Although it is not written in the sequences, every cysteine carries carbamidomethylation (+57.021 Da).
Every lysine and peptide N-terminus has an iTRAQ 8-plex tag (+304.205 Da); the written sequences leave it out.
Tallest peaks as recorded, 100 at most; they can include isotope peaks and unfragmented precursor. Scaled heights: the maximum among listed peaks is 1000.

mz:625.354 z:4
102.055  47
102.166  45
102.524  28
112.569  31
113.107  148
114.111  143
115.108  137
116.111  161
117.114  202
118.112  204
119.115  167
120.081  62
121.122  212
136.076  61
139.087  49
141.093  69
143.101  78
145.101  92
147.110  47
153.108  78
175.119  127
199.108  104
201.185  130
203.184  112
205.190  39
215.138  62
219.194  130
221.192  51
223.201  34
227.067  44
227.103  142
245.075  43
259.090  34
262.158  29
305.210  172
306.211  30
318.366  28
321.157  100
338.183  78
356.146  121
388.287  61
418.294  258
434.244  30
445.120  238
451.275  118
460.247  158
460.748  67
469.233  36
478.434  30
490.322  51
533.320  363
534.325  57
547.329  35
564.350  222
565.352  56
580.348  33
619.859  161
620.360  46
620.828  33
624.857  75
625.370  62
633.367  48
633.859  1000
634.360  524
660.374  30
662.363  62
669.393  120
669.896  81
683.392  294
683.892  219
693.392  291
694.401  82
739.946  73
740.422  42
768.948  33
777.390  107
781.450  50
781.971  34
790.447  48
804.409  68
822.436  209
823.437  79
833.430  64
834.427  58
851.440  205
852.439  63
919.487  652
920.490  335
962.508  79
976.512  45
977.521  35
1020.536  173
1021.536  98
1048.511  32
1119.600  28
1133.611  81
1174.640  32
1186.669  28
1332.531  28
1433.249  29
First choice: LDEDGKVLTPEELLYR, probability 99%
Calculated mass: 2497.3889 Da
Explained intensity: 72%
Cleavages seen: 13 of 15
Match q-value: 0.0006
Protein match: Small G protein signaling modulator 3 (Sgsm3, Q6P6R7)
Neutral mass: 2497.387 Da
Residues whose order the peaks leave open: G5-K6
Fragment assignments: b_6^2 = 633.859, y_7 = 919.487, b_6^2+i = 634.360, b_2 = 533.320, y_7+i = 920.490, b_7^2 = 683.392, y_5 = 693.392, b_1 = 418.294, y_4 = 564.350, b_7^2+i = 683.892, reporter = 121.122, y_6 = 822.436, reporter = 118.112, reporter = 117.114, y_8 = 1020.536, whole tag = 305.210, reporter = 119.115, reporter = 116.111, y_7^2 = 460.247, reporter = 113.107, reporter = 114.111, int PE = 227.103, reporter = 115.108, y_1 = 175.119, int PEE = 356.146, b_4 = 777.390, int TP = 199.108, y_2-NH3 = 321.157, y_8+i = 1021.536, y_5+i = 694.401, y_9 = 1133.611, y_6+i = 823.437, y_2 = 338.183, b_8^2 = 739.946, y_7^2+i = 460.748, int LT = 215.138, b_3 = 662.363, Y immonium = 136.076, b_2+i = 534.325, y_4+i = 565.352, int GK = 490.322, b_9-H2O^2 = 781.450, b_9^2 = 790.447, E immonium = 102.055, int DE-H2O = 227.067, int DE = 245.075, int PEEL = 469.233, y_4-NH3 = 547.329, int EE = 259.090, whole tag+i = 306.211, y_3-NH3 = 434.244

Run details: In terms of species, the sample is from Rattus rattus. Conditions of this sample: material: INS-1E insulinoma cells; strain: INS-1E. Proteins were cut into peptides with trypsin. Fragmentation by HCD; spectra measured on LTQ Orbitrap Velos.